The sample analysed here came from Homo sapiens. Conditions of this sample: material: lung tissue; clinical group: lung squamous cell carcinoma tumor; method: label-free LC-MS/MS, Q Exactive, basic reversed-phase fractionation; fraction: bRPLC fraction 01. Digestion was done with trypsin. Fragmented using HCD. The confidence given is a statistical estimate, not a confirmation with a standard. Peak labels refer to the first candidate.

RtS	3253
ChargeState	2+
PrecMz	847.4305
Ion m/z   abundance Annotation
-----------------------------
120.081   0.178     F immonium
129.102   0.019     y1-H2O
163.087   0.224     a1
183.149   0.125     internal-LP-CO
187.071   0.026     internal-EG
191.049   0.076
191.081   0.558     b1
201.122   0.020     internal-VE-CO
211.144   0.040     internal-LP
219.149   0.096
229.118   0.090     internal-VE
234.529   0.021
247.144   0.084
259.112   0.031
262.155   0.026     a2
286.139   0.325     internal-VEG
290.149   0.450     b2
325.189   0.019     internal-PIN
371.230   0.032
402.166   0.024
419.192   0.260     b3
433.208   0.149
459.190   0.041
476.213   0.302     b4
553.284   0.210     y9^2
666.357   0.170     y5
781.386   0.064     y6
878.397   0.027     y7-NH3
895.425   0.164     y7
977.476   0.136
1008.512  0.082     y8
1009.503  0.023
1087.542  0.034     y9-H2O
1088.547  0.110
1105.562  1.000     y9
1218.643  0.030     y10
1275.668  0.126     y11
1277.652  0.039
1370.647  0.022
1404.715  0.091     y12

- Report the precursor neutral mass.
  That works out to 1692.846 Da: (m/z − 1.00728) × 2.

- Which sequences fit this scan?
  [Carbamyl]-FVEGLPINDFSREK (confident)

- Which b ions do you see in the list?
  b1, b2, b3 and b4.

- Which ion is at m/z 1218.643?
  The ion at m/z 1218.643 is y10, corresponding to the last 10 residues (LPINDFSREK), charge 1+.